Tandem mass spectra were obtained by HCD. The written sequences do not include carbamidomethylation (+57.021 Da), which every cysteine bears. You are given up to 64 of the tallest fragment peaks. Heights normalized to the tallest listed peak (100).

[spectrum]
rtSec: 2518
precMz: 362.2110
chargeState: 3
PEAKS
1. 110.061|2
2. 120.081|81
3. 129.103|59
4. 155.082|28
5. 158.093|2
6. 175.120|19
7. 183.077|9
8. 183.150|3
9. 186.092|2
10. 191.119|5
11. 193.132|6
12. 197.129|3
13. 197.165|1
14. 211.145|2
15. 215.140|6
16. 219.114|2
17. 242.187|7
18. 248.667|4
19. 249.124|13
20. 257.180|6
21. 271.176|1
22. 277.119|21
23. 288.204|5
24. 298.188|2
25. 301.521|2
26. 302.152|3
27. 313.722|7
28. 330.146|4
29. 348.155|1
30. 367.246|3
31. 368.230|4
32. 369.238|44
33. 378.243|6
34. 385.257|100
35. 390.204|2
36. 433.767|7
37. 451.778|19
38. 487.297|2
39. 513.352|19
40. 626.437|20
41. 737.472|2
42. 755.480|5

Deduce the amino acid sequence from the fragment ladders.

Given a precursor m/z of 362.2110 and a charge of 3+, the neutral mass equals 1083.611 Da.

y series, C-terminal residue first, counted from water plus a proton (19.018):
y1 175.120: +156.102 = R
y2 288.204: +113.084 = L/I
y3 385.257: +97.053 = P
y4 513.352: +128.095 = K
y5 626.437: +113.085 = L/I
y6 755.480: +129.043 = E
From: last y ion; to: whole peptide (MH+); difference: 329.14 = a gap, left open

The b-ion series, read from the N-terminus, with a start of 1.007 (one proton):
b(n) 183.077: +182.070 = a gap, left open
b(n) 330.146: +147.069 = F

Reading, N- to C-terminus: <gap 182.070>FELKPLR (unresolved stretches are given as masses). Mass does not tell L from I, so L stands for either.

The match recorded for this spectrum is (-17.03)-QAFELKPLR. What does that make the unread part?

182.070: (-17.03)-QA, 182.069 by calculation
Its calculated mass is 1083.608 Da, and the precursor gives 1083.611.

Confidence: 99%
Matched peaks:
120.081 immonium F
155.082 a2
158.093 y1-NH3
175.120 y1
183.077 b2
183.150 int. PL-CO
191.119 int. AF-CO
193.132 y3²⁺
211.145 int. PL
219.114 int. AF
242.187 int. LK
248.667 y4-NH3²⁺
249.124 int. FE-CO
257.180 y4²⁺
271.176 y2-NH3
277.119 int. FE
288.204 y2
301.521 y7³⁺
302.152 a3
313.722 y5²⁺
330.146 b3
348.155 int. AFE
367.246 y3-H2O
368.230 y3-NH3
369.238 y6-H2O²⁺
378.243 y6²⁺
385.257 y3
390.204 int. FEL
451.778 y7²⁺
487.297 y8²⁺
513.352 y4
626.437 y5
737.472 y6-H2O
755.480 y6